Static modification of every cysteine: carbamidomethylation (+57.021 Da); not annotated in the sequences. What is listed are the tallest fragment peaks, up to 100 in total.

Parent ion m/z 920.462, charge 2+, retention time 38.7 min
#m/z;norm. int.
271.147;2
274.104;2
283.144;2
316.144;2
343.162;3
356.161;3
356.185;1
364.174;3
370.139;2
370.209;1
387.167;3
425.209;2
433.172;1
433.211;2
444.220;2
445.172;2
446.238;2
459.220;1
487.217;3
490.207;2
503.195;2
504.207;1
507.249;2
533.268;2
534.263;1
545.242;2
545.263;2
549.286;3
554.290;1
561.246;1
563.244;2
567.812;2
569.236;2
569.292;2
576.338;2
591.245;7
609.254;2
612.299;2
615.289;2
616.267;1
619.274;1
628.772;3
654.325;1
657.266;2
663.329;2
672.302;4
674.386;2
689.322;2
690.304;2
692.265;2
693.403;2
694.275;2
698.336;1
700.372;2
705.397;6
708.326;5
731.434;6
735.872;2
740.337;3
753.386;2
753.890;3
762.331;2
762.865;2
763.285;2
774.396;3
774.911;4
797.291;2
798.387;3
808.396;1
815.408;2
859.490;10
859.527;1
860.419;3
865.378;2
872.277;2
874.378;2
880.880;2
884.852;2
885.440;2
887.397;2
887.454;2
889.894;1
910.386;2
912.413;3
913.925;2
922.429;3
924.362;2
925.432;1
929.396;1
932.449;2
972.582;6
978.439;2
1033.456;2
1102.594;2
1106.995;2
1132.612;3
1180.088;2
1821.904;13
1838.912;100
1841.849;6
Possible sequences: {"YETGASVCIGAGVVESLK": "strong"}
Formula: C79H130N20O28S
Backbone bonds with an ion: 5 of 17
From protein: Zn-dependent hydrolase, glyoxalase II family (CCNA_00483, A0A0H3C6Y7)
Residues: 85-102
Organism: Caulobacter vibrioides
Observed mass: 1838.909 Da
Residues whose order the peaks leave open: Y1-S6, G10-A11, G12-K18
Peak identities: {"433.172": "b4-18", "504.207": "b5-18", "591.245": "b6-18", "609.254": "b6", "690.304": "b7-18", "708.326": "b7", "731.434": "y7", "859.490": "y9", "972.582": "y10", "1132.612": "y11"}

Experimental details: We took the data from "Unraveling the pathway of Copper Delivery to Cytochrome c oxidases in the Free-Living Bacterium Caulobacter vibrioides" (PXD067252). The biological source of the sample is Caulobacter vibrioides NA1000. The protease here was trypsin. The peptides were measured on timsTOF Pro.